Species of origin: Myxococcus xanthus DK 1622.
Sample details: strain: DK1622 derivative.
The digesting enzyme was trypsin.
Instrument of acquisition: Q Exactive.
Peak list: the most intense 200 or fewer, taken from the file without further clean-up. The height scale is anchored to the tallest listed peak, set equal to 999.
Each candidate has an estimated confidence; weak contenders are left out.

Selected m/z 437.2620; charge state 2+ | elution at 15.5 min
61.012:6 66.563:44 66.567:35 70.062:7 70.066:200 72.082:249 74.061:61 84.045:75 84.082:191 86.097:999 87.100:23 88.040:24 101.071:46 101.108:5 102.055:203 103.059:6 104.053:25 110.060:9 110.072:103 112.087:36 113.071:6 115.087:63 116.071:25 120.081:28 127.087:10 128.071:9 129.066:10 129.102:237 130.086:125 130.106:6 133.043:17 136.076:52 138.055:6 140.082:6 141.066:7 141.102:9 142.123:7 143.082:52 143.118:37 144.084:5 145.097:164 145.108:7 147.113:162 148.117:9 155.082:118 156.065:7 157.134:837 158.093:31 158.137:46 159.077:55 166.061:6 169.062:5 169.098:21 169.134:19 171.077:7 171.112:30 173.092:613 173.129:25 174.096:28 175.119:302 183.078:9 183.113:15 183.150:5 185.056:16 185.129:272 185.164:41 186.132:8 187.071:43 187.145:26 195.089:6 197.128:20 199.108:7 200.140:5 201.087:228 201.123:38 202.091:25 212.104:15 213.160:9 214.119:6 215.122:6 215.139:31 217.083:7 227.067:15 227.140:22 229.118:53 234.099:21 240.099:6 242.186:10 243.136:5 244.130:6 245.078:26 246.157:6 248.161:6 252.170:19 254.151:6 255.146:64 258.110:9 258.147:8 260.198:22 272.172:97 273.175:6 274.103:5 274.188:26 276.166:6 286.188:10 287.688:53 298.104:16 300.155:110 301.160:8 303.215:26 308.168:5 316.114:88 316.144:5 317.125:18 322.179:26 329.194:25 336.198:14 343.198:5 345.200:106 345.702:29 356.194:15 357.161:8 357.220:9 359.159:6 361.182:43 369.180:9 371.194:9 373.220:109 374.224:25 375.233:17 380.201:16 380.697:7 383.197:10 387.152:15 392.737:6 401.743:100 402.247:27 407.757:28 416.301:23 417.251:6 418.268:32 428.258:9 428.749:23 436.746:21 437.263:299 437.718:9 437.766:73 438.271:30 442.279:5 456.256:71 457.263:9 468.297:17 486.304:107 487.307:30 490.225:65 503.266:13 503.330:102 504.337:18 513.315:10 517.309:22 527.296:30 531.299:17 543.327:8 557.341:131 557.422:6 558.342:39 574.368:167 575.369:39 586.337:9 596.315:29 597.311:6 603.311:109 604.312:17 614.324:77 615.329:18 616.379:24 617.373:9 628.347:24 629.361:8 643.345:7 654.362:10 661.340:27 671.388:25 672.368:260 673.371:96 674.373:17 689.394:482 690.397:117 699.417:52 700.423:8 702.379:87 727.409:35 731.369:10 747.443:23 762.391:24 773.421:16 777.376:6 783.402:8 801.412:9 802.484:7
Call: ALDASLKR (99%)
Modified residues: none | Calculated monoisotopic mass: 872.5080 Da | Mass error: +1.7 ppm | Explained intensity: 52% | Backbone bonds with an ion: 7 of 7 | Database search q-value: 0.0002 | Taxon: Myxococcus xanthus | Neutral mass: 872.509 Da
Explained peaks:
  175.119 y1
  303.215 y2
  416.301 y3
  503.330 y4
  252.170 y4++
  574.368 y5
  287.688 y5++
  689.394 y6
  345.200 y6++
  802.484 y7
  401.743 y7++
  185.129 b2
  300.155 b3
  371.194 b4
  158.093 y1-NH3
  286.188 y2-NH3
  486.304 y4-NH3
  557.341 y5-NH3
  671.388 y6-H2O
  672.368 y6-NH3
  336.198 y6-H2O++
  392.737 y7-H2O++
  157.134 a2
  343.198 a4
  428.258 p-H2O++
  428.749 p-NH3++
  437.263 p++
  141.066 internal AS-H2O
  159.077 internal AS
  173.129 internal SL-CO
  183.113 internal SL-H2O
  187.071 internal DA
  201.123 internal SL
  229.118 internal LD
  242.186 internal LK
  274.103 internal DAS
  84.082 Imm-K-NH3
  86.097 Imm-L/I
  88.040 Imm-D
  101.108 Imm-K
  112.087 Imm-R-NH3
  87.100 Imm-L/I isotope
  158.137 a2 isotope
  186.132 b2 isotope
  301.160 b3 isotope
  345.702 y6++ isotope
  402.247 y7++ isotope
  437.766 p++ isotope
  438.271 p++ 2nd isotope
  487.307 y4-NH3 isotope
  504.337 y4 isotope
  558.342 y5-NH3 isotope
  575.369 y5 isotope
  673.371 y6-NH3 isotope
  674.373 y6-NH3 2nd isotope
  690.397 y6 isotope